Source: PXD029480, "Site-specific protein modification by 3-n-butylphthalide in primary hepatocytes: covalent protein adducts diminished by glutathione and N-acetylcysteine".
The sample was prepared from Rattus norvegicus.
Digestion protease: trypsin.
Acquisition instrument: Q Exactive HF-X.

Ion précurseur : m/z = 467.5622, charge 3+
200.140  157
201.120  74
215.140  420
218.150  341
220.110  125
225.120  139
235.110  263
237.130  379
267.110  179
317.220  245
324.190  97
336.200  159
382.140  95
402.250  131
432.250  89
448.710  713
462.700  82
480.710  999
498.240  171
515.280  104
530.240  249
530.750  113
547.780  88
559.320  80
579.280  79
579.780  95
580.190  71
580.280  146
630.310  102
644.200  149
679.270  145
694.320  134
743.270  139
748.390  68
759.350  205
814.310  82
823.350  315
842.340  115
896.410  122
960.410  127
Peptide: ELVVHEDM[Oxidation]DVAK
Confidence: 99%
Modified residues: oxidation on M8
Matched intensity: 67%
From protein: NADPH--cytochrome P450 reductase (Por, P00388)
Location: 246-257
Taxon: Rattus norvegicus
Measured neutral mass: 1399.665 Da
Cleavage: one end was not made by the enzyme
Peaks accounted for:
200.140,y2-H2O
201.120,y2-NH3
215.140,a2
218.150,y2
225.120,b2-H2O
267.110,int. HE
317.220,y3
324.190,b3-H2O
432.250,y4
448.710,y8-CH4SO^2+
480.710,y8^2+
515.280,y5-CH4SO
530.240,y9^2+
547.780,y10-CH4SO^2+
579.280,y5
579.780,y10^2+
630.310,y6-CH4SO
694.320,y6
759.350,y7-CH4SO
823.350,y7
896.410,y8-CH4SO
960.410,y8